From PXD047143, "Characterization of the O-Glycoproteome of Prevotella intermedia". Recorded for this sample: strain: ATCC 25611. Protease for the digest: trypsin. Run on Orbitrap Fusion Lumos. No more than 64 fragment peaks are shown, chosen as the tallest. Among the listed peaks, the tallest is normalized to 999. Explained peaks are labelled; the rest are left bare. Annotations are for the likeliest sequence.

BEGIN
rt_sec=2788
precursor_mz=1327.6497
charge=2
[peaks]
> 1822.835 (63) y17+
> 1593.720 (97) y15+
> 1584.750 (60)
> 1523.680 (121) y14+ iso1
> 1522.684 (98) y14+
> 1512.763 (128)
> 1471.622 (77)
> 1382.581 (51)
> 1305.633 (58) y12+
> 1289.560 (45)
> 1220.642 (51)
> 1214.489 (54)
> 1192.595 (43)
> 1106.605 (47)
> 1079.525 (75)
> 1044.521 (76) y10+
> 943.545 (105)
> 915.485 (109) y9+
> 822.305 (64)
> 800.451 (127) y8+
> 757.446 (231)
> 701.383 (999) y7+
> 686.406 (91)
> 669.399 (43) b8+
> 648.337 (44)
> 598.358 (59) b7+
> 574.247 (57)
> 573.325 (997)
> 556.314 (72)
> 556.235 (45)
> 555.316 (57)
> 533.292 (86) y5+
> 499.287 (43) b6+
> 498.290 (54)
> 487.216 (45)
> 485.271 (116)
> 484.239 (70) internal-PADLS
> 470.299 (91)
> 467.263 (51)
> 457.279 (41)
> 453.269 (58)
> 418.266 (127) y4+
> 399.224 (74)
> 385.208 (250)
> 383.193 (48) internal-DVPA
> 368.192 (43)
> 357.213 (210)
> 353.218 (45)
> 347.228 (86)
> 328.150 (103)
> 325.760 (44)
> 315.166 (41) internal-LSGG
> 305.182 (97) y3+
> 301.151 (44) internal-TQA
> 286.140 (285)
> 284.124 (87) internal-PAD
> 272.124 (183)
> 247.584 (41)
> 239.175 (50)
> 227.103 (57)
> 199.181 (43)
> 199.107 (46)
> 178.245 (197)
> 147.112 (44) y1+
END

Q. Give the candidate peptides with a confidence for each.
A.
1. LALSGGVAYTQAGC[Carbamidomethyl]NFEDVPADLSAK [0.90]